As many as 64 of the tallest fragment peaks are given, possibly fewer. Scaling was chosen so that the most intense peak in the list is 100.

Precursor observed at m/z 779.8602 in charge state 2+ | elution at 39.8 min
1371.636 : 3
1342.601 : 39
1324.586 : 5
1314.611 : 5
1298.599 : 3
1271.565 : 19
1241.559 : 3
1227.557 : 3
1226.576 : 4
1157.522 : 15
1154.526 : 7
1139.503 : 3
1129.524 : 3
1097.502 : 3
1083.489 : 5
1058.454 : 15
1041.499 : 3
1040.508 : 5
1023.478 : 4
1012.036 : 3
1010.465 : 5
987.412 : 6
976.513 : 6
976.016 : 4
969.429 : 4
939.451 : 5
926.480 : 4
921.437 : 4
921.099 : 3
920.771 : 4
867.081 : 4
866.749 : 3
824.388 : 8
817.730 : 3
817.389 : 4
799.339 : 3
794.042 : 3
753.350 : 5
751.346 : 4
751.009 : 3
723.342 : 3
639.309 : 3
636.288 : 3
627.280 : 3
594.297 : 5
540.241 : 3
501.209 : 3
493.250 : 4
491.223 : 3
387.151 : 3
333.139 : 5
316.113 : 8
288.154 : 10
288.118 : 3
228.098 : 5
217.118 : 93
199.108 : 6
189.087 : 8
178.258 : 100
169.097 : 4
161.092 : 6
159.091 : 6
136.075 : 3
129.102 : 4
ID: TSGSWTETHAVNAPT
Certainty: 0.99
Chemical formula: C66H99N19O25 | Matched intensity: 54% | Bond coverage: 9 of 14 | Protein match: Receptor-type tyrosine-protein phosphatase kappa (PTPRK, Q15262) | Observed mass: 1557.706 Da
Matched peaks:
* 217.118 = y2
* 288.154 = y3
* 939.451 = y9
* 1040.508 = y10
* 1226.576 = y11
* 189.087 = b2
* 333.139 = b4
* 987.412 = b9
* 1058.454 = b10
* 1157.522 = b11
* 1271.565 = b12
* 636.288 = b12(2+)
* 1342.601 = b13
* 199.108 = y2-H2O
* 921.437 = y9-H2O
* 1023.478 = y10-NH3
* 228.098 = b3-H2O
* 501.209 = b5-H2O
* 1139.503 = b11-H2O
* 627.280 = b12-H2O(2+)
* 1324.586 = b13-H2O
* 161.092 = a2
* 1129.524 = a11
* 1314.611 = a13
* 169.097 = internal AP
* 159.091 = imm W

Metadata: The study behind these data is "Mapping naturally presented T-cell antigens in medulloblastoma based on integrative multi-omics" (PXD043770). Species of origin: Homo sapiens. Sample conditions: material: brain tumor tissue; clinical group: medulloblastoma; extract: HLA class II immunoprecipitation (Tü39 and L243). Peptides analyzed as is, no protease digest. Acquisition: HCD on Orbitrap Fusion Lumos.